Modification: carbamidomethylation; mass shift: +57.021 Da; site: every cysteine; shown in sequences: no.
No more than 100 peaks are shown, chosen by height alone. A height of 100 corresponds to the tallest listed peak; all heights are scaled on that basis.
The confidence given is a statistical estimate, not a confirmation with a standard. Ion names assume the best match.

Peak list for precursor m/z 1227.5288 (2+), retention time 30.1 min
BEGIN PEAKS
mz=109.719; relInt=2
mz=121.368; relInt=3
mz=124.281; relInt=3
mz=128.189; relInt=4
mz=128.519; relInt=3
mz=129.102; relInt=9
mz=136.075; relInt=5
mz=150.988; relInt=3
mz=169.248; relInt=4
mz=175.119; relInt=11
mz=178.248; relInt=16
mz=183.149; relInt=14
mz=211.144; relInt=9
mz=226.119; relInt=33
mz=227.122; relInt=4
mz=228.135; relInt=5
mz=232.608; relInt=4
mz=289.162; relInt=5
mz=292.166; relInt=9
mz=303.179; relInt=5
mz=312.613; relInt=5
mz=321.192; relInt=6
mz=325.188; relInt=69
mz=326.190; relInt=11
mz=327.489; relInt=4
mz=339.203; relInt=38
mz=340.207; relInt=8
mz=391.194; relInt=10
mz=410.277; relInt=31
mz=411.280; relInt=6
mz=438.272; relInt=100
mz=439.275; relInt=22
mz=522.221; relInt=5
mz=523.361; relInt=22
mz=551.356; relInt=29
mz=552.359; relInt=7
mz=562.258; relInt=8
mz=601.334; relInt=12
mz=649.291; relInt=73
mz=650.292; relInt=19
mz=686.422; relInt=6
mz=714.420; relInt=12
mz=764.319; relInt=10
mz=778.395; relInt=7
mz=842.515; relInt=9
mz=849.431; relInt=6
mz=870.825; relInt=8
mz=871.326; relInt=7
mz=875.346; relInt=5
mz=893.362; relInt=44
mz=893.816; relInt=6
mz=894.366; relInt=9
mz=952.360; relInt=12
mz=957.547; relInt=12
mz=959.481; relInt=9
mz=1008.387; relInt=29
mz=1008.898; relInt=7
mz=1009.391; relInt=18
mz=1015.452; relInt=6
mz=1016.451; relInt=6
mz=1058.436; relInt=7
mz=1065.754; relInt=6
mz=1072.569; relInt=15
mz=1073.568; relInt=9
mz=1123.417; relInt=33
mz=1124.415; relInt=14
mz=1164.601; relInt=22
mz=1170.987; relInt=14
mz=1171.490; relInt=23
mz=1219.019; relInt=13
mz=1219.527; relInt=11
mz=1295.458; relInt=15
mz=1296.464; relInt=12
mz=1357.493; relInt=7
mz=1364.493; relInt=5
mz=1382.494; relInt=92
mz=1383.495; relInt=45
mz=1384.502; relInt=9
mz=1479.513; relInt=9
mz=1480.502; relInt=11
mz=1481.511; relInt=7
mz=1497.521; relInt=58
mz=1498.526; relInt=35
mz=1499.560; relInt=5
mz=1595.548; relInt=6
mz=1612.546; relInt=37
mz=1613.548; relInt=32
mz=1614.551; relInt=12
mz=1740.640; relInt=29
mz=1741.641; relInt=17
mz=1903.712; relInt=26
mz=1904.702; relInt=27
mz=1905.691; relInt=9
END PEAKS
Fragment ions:
- 175.119: y1+
- 391.194: y3+
- 562.258: y5+
- 649.291: y6+
- 764.319: y7+
- 893.362: y8+
- 1008.387: y9+
- 1123.417: y10+
- 1295.458: y12+
- 1382.494: y13+
- 1497.521: y14+
- 1612.546: y15+
- 1740.640: y16+
- 870.825: y16++
- 1903.712: y17+
- 952.360: y17++
- 1058.436: y19++
- 1170.987: y21++
- 211.144: b2+
- 339.203: b3+
- 438.272: b4+
- 551.356: b5+
- 714.420: b6+
- 842.515: b7+
- 957.547: b8+
- 1072.569: b9+
- 875.346: y8-H2O+
- 1364.493: y13-H2O+
- 1479.513: y14-H2O+
- 1480.502: y14-NH3+
- 321.192: b3-H2O+
- 183.149: a2+
- 410.277: a4+
- 523.361: a5+
- 686.422: a6+
- 1219.019: parent-NH3++
- 226.119: int PQ
- 228.135: int QV
- 292.166: int YK
- 325.188: int PQV
- 522.221: int YKDN[Deamidated]
- 601.334: int PQVIY
- 136.075: immonium Y
- 227.122: int PQ isotope
- 326.190: int PQV isotope
- 340.207: b3+ isotope
- 411.280: a4+ isotope
- 439.275: b4+ isotope
- 552.359: b5+ isotope
- 650.292: y6+ isotope
- 871.326: y16++ isotope
- 894.366: y8+ isotope
- 1009.391: y9+ isotope
- 1073.568: b9+ isotope
- 1124.415: y10+ isotope
- 1171.490: y21++ isotope
- 1219.527: parent-NH3++ isotope
- 1296.464: y12+ isotope
- 1383.495: y13+ isotope
- 1384.502: y13+ 2nd isotope
- 1481.511: y14-NH3+ isotope
- 1498.526: y14+ isotope
- 1613.548: y15+ isotope
- 1614.551: y15+ 2nd isotope
- 1741.641: y16+ isotope
- 1904.702: y17+ isotope
- 1905.691: y17+ 2nd isotope
Sequences that fit:
- LPQVIYKDN[Deamidated]SGDDDEDSGNSER	99%
Modifications: deamidation on N9
Elemental formula: C99H152N28O45
Monoisotopic mass: 2453.0466 Da
Error: -1.5 ppm
Cleavages seen: 18 of 21
Neutral mass: 2453.043 Da

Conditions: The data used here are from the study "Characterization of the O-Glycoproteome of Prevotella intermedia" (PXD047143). In terms of species, the sample is from Prevotella intermedia ATCC 25611 = DSM 20706. The sample was digested using trypsin. Instrument: Orbitrap Fusion Lumos.